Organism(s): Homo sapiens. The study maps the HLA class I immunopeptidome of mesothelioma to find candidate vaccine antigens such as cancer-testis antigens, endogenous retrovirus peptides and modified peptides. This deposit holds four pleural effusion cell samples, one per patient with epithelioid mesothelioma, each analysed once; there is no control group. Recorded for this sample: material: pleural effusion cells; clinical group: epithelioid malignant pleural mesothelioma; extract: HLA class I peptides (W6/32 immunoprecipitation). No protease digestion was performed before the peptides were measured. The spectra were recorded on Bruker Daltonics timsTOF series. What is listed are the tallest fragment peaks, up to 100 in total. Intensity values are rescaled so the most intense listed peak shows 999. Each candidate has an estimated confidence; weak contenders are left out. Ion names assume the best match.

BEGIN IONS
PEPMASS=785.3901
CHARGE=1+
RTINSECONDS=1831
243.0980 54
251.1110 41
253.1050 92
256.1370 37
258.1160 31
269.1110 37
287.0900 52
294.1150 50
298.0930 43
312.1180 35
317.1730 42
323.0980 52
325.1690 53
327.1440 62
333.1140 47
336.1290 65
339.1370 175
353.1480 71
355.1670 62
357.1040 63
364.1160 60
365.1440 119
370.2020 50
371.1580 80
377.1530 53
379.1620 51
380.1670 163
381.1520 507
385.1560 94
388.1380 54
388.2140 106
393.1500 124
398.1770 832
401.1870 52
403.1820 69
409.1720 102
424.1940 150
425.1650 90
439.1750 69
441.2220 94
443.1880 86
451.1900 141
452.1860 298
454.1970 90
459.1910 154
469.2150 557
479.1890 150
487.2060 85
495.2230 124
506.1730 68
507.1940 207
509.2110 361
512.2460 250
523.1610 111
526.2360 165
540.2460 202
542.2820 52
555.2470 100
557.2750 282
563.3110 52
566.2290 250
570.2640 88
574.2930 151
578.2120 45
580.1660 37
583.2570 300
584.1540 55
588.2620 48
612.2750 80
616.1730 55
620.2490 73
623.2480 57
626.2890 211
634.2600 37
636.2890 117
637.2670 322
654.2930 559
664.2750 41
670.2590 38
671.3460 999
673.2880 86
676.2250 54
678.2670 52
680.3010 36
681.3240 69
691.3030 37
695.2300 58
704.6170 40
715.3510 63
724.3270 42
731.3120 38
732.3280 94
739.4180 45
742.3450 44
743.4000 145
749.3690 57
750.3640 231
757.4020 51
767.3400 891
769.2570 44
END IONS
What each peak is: y(5)+ 388.2140, y(6)+ +W 574.2930, y(7)+ +P 671.3460, b(3)+ +NPW 398.1770, b(4)+ +A 469.2150, b(5)+ +G 526.2360, b(6)+ +G 583.2570, b(7)+ +A 654.2930, b(4)-NH3+ 452.1860, b(5)-NH3+ 509.2110, b(6)-NH3+ 566.2290, b(7)-H2O+ 636.2890, b(7)-NH3+ 637.2670, a(4)+ 441.2220, int. PWA 355.1670, int. PWAGGA 540.2460
Best candidate: NPWAGGAL
Est. probability: 0.99
Elemental formula: C36H52N10O10
Theoretical neutral mass: 784.3868 Da
Precursor mass error: -5.0 ppm
Explained intensity: 40%
Backbone bonds with an ion: 7 of 7
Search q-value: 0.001
Precursor neutral mass: 784.383 Da